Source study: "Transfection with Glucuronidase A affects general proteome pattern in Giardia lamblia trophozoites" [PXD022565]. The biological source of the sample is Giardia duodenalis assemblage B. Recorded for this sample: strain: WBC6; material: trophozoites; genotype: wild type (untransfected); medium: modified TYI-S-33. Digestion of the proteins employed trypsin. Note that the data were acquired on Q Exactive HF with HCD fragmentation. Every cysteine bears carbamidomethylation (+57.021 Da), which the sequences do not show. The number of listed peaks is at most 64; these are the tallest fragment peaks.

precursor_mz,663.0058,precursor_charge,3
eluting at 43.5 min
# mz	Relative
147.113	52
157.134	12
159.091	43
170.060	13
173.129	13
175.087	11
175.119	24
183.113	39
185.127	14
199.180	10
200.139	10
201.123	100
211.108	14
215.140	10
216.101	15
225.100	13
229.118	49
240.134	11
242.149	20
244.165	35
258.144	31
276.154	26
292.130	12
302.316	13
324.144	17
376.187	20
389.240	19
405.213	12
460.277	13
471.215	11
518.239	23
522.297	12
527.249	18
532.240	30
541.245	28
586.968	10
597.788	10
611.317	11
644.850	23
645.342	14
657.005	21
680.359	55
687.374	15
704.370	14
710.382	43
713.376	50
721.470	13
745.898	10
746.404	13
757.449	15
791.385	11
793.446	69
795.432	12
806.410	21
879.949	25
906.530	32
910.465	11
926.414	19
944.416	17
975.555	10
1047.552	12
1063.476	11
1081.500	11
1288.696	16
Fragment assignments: 147.113 y1; 276.154 y2; 389.240 y3; 460.277 y4; 680.359 y6; 793.446 y7; 906.530 y8; 522.297 y9++; 1288.696 y12; 644.850 y12++; 713.376 y13++; 806.410 y14++; 879.949 y15++; 586.968 y15+++; 229.118 b2; 376.187 b3; 944.416 b8; 541.245 b9++; 597.788 b10++; 258.144 y2-H2O; 704.370 y13-H2O++; 211.108 b2-H2O; 926.414 b8-H2O; 1063.476 b9-H2O; 532.240 b9-H2O++; 201.123 a2; 657.005 prec-H2O+++; 157.134 int(AL-CO); 185.127 int(AL); 225.100 int(HS); 292.130 int(GYA); 324.144 int(WH); 405.213 int(LGYA); 471.215 int(FWH); 159.091 imm(W)
Possible identities:
#1 EVFWHSSAHLLGYALEK, probability 99%
Modified residues: none
Chemical formula: C94H135N23O25
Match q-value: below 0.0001
Protein: threonine--tRNA ligase (QR46_2508, A0A132NTT6)
Position in protein: 98-114
Organism: Giardia duodenalis
Observed mass: 1985.996 Da